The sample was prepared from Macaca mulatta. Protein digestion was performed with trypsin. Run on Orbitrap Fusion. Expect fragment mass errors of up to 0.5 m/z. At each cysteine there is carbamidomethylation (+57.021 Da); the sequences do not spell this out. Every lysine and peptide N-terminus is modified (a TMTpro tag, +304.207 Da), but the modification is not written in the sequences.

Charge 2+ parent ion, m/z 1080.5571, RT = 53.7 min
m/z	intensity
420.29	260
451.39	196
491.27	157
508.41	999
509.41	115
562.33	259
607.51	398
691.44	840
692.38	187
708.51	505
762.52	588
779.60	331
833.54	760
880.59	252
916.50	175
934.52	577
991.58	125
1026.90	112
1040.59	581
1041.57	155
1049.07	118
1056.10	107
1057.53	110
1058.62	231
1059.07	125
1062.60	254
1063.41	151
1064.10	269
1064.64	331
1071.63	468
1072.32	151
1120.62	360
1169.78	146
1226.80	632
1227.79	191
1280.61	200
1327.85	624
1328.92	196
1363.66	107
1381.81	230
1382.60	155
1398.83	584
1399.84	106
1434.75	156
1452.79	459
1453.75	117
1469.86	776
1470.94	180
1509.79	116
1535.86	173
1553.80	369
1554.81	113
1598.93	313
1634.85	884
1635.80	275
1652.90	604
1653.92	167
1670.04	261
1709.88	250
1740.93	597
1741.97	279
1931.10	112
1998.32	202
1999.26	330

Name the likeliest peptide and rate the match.
- DAAEAATGECTATVGK [0.99]

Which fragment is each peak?
508.41 = y2, 1634.85 = b14-H2O, 691.44 = b4, 1469.86 = y12, 833.54 = b6, 1226.80 = y9, 1327.85 = y10, 1652.90 = b14, 1740.93 = y15, 762.52 = b5, 1398.83 = y11, 1040.59 = y7, 934.52 = b7, 708.51 = y4, 1071.63 = prec-H2O(2+), 1452.79 = b12, 607.51 = y3, 1553.80 = b13, 1120.62 = b9, 779.60 = y5, 1598.93 = y13, 1741.97 = y15+i, 1635.80 = b14-H2O+i, 1670.04 = y14, 420.29 = b1, 562.33 = b3, 880.59 = y6, 1709.88 = b15, 1381.81 = b11 or y11-NH3, 1280.61 = b10, 451.39 = y1, 1328.92 = y10+i, 1227.79 = y9+i, 692.38 = b4+i, 1470.94 = y12+i, 916.50 = b7-H2O, 1535.86 = b13-H2O, 1653.92 = b14+i, 491.27 = b2, 1434.75 = b12-H2O, 1041.57 = y7+i, 1169.78 = y8, 991.58 = b8, 1453.75 = b12+i, 509.41 = y2+i, 1554.81 = b13+i, 1363.66 = b11-H2O, 1399.84 = y11+i